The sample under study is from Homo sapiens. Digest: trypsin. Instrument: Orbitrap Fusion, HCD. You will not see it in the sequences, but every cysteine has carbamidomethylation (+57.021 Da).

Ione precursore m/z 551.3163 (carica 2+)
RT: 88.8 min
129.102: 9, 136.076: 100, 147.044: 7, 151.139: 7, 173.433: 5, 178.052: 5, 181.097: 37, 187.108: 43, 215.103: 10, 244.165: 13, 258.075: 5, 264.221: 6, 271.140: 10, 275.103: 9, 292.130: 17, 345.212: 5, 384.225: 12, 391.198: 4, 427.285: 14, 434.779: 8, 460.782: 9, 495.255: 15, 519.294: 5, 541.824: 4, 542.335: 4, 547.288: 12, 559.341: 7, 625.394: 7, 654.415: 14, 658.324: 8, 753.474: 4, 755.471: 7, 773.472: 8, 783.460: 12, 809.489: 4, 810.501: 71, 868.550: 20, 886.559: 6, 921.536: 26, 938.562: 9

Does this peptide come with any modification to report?
Yes, record a SILAC label on K9.

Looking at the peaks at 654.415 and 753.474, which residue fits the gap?
Between the peaks lies a gap of 99.059, matching valine (V), for which the residue mass is 99.068.

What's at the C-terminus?
K (lysine).

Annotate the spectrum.
151.139 y1
264.221 y2
427.285 y3
654.415 y5
753.474 y6
810.501 y7
938.562 y8
292.130 b2
921.536 y8-NH3
275.103 b2-NH3
658.324 b6-NH3
271.140 internal GVN
384.225 internal GVNL
391.198 internal NLY
136.076 Imm-Y

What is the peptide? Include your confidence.
1) YQGVNLYIK(+4.03) 99%

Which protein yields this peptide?
Polyadenylate-binding protein 4 (PABPC4, Q13310), residues 291 to 299.

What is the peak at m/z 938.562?
m/z 938.562: y8, the last 8 residues (QGVNLYIK), charge 1+.

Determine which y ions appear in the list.
y1, y2, y3, y5, y6, y7 and y8.